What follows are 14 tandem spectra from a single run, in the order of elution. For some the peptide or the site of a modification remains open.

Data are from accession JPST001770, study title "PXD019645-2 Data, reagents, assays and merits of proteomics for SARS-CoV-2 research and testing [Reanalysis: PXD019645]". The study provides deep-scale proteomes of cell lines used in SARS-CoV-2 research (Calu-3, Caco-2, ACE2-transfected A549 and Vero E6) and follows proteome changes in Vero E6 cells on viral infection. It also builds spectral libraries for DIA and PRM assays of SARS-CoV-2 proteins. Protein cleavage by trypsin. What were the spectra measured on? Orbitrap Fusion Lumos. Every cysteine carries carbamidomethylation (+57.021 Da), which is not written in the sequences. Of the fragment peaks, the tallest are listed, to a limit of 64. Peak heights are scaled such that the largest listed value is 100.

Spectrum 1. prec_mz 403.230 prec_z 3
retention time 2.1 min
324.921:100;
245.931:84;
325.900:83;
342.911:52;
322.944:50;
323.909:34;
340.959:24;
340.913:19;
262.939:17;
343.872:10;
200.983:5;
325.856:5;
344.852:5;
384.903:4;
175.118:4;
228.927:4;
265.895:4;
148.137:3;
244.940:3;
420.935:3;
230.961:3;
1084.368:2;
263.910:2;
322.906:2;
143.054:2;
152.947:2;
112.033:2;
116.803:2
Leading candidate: no reliable match

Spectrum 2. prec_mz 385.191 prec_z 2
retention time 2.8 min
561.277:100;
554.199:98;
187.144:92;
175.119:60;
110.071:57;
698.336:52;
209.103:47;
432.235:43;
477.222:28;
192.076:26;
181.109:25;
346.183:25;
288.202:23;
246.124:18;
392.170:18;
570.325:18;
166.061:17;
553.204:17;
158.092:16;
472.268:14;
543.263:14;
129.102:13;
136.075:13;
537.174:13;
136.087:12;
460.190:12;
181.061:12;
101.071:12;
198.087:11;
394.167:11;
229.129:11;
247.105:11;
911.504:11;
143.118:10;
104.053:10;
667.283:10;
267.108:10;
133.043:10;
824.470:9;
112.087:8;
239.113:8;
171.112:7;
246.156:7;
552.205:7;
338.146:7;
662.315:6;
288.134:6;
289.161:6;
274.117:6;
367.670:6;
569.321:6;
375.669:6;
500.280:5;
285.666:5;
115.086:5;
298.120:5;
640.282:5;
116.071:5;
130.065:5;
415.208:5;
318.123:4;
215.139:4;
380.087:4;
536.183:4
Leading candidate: unassigned

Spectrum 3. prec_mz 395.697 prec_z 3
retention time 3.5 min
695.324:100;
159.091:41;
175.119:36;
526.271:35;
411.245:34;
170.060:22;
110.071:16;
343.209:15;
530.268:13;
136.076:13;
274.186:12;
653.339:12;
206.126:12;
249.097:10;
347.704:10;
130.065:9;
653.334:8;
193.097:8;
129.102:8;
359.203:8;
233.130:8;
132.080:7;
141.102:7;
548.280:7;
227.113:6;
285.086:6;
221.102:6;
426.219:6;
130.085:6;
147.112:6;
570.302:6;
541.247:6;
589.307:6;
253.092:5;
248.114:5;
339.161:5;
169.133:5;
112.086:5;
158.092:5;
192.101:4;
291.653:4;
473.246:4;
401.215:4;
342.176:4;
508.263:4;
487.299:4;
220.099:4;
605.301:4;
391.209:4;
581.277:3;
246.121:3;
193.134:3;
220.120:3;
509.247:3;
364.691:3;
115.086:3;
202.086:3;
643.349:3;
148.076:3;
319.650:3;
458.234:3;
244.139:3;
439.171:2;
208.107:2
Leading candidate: none found

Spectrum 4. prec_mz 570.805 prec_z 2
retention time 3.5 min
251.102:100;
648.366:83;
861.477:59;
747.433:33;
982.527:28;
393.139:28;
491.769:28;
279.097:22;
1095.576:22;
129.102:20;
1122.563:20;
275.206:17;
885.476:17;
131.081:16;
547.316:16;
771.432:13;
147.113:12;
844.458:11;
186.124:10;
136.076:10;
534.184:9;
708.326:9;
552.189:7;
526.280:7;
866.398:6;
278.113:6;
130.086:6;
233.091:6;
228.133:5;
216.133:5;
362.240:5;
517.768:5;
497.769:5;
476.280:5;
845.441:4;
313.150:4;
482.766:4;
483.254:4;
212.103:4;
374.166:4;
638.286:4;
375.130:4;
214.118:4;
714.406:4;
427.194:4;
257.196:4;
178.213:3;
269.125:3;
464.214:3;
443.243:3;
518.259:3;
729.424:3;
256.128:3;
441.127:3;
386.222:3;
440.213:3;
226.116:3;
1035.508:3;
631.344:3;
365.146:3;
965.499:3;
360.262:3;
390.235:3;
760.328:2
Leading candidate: unassigned

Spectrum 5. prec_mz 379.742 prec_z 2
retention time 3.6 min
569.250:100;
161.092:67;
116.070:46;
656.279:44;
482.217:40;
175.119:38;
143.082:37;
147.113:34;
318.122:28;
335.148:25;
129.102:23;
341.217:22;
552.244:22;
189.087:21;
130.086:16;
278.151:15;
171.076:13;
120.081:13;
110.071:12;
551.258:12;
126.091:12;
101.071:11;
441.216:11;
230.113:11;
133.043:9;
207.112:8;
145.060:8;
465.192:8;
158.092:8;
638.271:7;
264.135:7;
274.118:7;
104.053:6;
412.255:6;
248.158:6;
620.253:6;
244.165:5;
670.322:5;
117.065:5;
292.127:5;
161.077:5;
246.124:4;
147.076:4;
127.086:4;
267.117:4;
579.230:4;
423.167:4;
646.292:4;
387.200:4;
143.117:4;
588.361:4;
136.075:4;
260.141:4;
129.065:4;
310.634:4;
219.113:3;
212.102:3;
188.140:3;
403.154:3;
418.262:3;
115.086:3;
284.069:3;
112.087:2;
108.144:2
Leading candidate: no reliable match

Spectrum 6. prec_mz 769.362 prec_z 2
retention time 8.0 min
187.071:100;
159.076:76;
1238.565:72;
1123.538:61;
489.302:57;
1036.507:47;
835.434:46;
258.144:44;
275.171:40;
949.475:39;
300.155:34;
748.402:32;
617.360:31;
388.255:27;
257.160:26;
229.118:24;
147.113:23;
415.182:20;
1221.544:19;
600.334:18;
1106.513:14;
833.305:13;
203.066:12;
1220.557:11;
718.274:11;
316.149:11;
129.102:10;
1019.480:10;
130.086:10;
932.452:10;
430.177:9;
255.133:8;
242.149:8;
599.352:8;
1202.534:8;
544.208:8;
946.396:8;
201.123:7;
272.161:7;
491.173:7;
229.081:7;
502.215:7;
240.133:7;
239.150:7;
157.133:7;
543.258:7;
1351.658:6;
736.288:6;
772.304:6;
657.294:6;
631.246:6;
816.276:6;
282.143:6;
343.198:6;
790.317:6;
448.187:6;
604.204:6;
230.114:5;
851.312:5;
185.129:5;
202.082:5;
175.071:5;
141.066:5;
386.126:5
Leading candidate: no reliable match

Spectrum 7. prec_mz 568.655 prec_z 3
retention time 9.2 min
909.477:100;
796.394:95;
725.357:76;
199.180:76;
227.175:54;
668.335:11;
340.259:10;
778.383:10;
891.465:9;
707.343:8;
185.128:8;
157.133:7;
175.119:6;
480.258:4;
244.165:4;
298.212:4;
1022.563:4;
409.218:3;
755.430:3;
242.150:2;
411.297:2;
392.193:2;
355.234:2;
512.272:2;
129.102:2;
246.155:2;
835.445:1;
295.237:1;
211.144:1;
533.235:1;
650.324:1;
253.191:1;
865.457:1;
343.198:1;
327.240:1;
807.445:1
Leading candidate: no peptide assigned

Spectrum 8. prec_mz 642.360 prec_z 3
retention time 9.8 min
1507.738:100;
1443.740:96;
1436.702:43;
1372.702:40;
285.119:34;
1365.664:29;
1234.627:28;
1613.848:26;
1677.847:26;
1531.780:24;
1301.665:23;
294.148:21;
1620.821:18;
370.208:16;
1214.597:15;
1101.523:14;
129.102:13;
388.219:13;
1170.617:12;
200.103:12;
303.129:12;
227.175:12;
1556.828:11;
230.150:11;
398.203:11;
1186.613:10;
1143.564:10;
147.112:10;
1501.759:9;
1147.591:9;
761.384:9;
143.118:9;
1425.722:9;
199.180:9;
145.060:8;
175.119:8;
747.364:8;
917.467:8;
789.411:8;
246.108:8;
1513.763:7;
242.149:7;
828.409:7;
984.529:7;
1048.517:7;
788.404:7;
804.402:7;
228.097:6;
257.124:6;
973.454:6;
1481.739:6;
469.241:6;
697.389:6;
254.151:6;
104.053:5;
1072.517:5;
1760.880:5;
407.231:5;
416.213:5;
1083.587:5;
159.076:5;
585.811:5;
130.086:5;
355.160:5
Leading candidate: unidentified
Several fragments fit a peptide of similar m/z: SGTGIAAMSVM(+15.99)RPEQIMK (3+), giving b2 at 145.060, y1 at 147.112, b3 at 246.108, b4 at 303.129, b5 at 416.213, y9 at 1147.591, y10 at 1234.627, y11 at 1365.664, y12 at 1436.702, y13 at 1507.738, y14 at 1620.821, y15 at 1677.847

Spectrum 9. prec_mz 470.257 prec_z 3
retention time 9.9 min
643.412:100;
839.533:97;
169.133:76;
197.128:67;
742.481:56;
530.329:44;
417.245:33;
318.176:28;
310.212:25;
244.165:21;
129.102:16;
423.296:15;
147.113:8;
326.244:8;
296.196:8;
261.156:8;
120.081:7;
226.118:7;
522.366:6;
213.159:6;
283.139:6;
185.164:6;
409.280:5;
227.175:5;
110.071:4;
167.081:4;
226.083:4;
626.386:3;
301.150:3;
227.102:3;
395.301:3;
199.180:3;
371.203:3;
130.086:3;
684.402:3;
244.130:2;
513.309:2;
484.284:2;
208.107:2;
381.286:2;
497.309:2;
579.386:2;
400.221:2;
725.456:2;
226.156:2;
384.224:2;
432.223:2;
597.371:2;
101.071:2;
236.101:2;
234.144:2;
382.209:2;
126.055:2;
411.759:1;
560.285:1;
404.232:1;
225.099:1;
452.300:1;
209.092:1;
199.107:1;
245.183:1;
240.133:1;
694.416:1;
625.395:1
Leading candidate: not identified

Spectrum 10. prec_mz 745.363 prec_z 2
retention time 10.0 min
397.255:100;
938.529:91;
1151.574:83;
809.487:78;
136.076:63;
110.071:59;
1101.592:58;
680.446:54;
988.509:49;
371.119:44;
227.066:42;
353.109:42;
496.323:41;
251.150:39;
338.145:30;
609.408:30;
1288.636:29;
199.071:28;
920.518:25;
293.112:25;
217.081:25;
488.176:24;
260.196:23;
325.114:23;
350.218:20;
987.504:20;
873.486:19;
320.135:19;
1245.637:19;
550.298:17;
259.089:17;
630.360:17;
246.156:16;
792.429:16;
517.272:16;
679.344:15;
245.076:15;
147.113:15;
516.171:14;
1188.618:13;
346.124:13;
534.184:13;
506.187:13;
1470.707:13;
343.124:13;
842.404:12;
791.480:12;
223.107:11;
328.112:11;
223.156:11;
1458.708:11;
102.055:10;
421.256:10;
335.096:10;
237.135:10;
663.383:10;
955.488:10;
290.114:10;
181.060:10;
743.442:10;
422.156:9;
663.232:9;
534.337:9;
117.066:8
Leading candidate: EDGSYEEALVHLK
Chance of being right: 0.99
Fragment matches: a1 at 102.055, H immonium at 110.071, Y immonium at 136.076, y1 at 147.113, a2 at 217.081, int HL-CO at 223.156, b2-H2O at 227.066, int VH at 237.135, b2 at 245.076, int HL at 251.150, y2 at 260.196, int YE at 293.112, int LVH at 350.218, b4-H2O at 371.119, y3 at 397.255, int ALVH at 421.256, int YEE at 422.156, y4 at 496.323, b5-H2O at 534.184, y5 at 609.408, y6 at 680.446, y7-H2O at 791.480, y7 at 809.487, y8-H2O at 920.518, y8 at 938.529, y9 at 1101.592, y10 at 1188.618, y11 at 1245.637

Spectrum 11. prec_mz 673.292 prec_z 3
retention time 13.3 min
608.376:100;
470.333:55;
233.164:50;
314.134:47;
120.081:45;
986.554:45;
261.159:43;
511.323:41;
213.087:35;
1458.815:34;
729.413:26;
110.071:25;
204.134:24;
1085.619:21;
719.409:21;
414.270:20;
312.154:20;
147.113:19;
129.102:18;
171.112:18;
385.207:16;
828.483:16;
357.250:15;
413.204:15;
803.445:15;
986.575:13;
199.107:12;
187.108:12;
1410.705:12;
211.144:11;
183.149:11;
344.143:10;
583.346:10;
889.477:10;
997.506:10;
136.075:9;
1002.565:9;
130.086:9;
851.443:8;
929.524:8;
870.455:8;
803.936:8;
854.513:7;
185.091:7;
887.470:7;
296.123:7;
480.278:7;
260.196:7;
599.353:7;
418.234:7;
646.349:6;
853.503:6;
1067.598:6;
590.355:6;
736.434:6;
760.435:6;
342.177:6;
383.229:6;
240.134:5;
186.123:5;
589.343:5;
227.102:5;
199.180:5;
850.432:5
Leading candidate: none found
Several fragments fit a peptide of similar m/z: TPDVFSSSPLHLQPPPLGK (3+), giving y1 at 147.113, b2 at 199.107, y2 at 204.134, b3 at 314.134, b4 at 413.204, y4 at 414.270, y5 at 511.323, y6 at 608.376, y7 at 736.434, y9 at 986.575

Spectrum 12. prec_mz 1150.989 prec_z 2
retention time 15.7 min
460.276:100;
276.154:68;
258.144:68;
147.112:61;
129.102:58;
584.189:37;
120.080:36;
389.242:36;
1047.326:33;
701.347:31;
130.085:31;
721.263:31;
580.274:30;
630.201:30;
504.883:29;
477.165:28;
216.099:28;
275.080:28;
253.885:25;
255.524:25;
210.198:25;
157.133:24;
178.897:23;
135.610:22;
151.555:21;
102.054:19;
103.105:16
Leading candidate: unidentified

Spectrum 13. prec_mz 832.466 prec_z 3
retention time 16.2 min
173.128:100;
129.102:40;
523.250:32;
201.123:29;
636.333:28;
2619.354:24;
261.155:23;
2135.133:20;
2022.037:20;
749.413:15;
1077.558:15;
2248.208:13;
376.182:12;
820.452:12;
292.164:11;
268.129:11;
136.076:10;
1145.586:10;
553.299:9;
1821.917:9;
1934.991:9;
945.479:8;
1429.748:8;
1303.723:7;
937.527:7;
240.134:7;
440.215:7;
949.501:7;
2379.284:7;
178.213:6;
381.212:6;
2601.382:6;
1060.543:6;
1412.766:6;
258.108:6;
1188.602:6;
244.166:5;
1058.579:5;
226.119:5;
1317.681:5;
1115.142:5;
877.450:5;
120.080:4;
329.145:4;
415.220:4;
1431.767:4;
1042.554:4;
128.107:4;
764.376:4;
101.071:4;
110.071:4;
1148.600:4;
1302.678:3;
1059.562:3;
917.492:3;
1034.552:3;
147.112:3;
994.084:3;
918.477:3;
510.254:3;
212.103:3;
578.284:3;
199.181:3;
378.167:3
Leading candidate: unknown

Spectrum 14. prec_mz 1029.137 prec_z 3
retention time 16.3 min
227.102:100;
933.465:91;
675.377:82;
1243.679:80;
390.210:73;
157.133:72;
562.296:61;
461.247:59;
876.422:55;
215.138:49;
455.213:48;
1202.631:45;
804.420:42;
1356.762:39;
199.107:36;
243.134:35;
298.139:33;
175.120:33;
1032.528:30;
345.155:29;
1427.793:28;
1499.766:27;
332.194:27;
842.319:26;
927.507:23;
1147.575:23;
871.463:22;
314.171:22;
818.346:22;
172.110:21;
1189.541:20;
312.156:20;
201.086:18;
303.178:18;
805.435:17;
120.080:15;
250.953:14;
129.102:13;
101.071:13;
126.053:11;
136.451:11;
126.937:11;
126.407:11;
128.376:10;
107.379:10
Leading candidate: unidentified